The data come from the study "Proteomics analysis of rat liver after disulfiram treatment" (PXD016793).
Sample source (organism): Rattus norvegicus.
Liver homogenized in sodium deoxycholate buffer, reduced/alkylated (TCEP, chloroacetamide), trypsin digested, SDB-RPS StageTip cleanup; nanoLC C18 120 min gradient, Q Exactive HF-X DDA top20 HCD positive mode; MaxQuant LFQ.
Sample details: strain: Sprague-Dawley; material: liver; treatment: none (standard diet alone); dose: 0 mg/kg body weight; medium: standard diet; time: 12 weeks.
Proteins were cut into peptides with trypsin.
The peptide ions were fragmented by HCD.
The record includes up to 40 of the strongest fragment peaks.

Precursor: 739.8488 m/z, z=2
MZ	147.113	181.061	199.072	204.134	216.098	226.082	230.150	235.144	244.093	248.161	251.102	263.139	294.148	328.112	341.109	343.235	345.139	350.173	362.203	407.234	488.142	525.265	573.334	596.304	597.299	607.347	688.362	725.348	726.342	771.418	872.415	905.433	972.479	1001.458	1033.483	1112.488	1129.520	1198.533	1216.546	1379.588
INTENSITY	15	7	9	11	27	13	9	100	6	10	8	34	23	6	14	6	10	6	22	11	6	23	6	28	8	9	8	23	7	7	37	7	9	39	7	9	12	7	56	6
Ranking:
- VYSQEFEAYNTK - 0.90
PTMs: none | Theoretical neutral mass: 1477.6725 Da | Intensity explained: 72% | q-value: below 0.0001 | Protein match: Apolipoprotein B-100 (Apob, Q7TMA5) | Protein positions: 1960-1971
Annotation: 147.113 is y1, 216.098 is int(SQ), 230.150 is y2-H2O, 235.144 is a2, 248.161 is y2, 251.102 is int(YS), 263.139 is b2, 345.139 is int(SQE), 350.173 is b3, 362.203 is y3, 525.265 is y4, 596.304 is y5, 725.348 is y6, 872.415 is y7, 1001.458 is y8, 1112.488 is y9-NH3, 1129.520 is y9, 1198.533 is y10-H2O, 1216.546 is y10